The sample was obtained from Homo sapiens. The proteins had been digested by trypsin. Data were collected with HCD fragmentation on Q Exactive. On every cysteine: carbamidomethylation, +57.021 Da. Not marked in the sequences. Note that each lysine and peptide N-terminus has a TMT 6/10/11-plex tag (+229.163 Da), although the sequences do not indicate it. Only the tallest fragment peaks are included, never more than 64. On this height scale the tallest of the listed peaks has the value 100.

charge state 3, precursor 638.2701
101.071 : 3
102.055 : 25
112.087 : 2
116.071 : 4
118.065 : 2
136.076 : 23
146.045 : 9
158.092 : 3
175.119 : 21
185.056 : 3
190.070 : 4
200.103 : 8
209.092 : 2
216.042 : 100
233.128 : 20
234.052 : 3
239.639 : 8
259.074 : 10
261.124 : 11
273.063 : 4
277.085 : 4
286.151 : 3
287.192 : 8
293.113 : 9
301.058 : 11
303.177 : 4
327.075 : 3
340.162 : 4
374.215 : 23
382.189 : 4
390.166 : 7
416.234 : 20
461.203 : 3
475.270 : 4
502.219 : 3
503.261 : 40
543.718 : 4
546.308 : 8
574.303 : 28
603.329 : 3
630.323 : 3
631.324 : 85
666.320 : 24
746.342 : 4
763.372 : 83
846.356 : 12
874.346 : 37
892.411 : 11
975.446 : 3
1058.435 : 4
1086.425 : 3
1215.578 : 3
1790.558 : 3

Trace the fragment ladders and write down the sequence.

The precursor ion (m/z 638.2701, charge 3+) has a neutral mass of 1911.788 Da.

Reading the y ions from the C-terminus, with water plus a proton (19.018) as the start:
y1 175.119: +156.101 = R
y2 303.177: +128.058 = Q
y3 374.215: +71.038 = A
y5 666.320: +292.105 = possibly E + Y
y6 763.372: +97.052 = P
y7 892.411: +129.039 = E
Remainder from the last y ion to MH+: 1020.38 = an open gap

Start at 1.007 (a proton) and follow the b series from the N-terminus:
b1 287.192: +286.185 = G with the terminal +229.16
b2 416.234: +129.042 = E
b3 503.261: +87.027 = S
b4 574.303: +71.042 = A
b5 631.324: +57.021 = G
b6 874.346: +243.022 = Y(+79.97)

b 874.346 plus y 892.411 differs from the neutral mass plus two protons by 147.05 = M(+15.99)

From these steps alone: GESAGY[+79.9663]M[+15.9949]EP<gap 292.105>AQR.

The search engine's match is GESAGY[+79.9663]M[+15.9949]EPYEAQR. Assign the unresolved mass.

YE weighs 292.106, for the gap of 292.105.
Its calculated mass is 1911.791 Da, and the precursor gives 1911.788.

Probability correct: 0.99
Assignments: 175.119 y1; 303.177 y2; 374.215 y3; 666.320 y5; 763.372 y6; 382.189 y6 2+; 892.411 y7; 287.192 b1; 416.234 b2; 503.261 b3; 574.303 b4; 631.324 b5; 874.346 b6; 158.092 y1-NH3; 286.151 y2-NH3; 746.342 y6-NH3; 975.446 y8-CH4SO; 475.270 a3; 546.308 a4; 603.329 a5; 846.356 a6; 200.103 int(AQ); 233.128 int(PY-CO); 259.074 int(M[+15.9949]E-H2O); 261.124 int(PY); 273.063 int(GY[+79.9663]-CO); 277.085 int(M[+15.9949]E); 293.113 int(YE); 301.058 int(GY[+79.9663]); 390.166 int(EPY); 461.203 int(PYEA); 101.071 imm(Q); 102.055 imm(E); 112.087 imm(R-NH3); 136.076 imm(Y); 216.042 imm(Y(ph))